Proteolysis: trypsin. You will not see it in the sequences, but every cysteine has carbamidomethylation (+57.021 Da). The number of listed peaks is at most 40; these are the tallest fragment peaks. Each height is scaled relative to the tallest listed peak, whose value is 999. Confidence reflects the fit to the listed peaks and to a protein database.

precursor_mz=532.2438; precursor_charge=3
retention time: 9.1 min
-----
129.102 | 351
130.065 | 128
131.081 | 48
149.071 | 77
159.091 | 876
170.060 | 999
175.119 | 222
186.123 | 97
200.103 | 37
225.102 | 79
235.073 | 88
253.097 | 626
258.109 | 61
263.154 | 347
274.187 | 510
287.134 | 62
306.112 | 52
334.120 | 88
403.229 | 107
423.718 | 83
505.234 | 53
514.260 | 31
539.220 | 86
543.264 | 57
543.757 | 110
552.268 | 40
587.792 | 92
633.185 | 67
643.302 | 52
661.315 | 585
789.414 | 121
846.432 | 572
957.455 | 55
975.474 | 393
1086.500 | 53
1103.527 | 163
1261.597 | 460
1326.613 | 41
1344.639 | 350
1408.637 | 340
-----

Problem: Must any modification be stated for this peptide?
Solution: Yes. Present: oxidation on M2.

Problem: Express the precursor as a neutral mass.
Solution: First m/z − 1.00728, then × 3: 1593.710 Da.

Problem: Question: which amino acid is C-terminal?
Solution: Arginine (R)

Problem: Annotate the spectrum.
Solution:
ion	m/z
immonium W	159.09
y5+	661.32
y7+	846.43
y2+	274.19
y11+	1261.60
y8+	975.47
y12-CH4SO+	1344.64
y12+	1408.64
y1+	175.12
y9+	1103.53
y6+	789.41
y9-NH3++	543.76
y3+	403.23
int GK	186.12
y10++	587.79
b2+	334.12
int M(ox)S	235.07
y7++	423.72
int SAQ	287.13
int QE	258.11
y9-H2O++	543.26
y8-H2O+	957.46
y9-NH3+	1086.50
y5-H2O+	643.30
int M(ox)SA	306.11
y9++	552.27
int AQ	200.10
y4-H2O+	514.26

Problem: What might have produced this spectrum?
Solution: WM(ox)SAQEGKEEEVR
Certainty: near certain, 99%

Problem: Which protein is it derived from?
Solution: Pre-mRNA-processing factor 39 (SMACR_04574, A0A8S9A5R6), residues 320 to 332.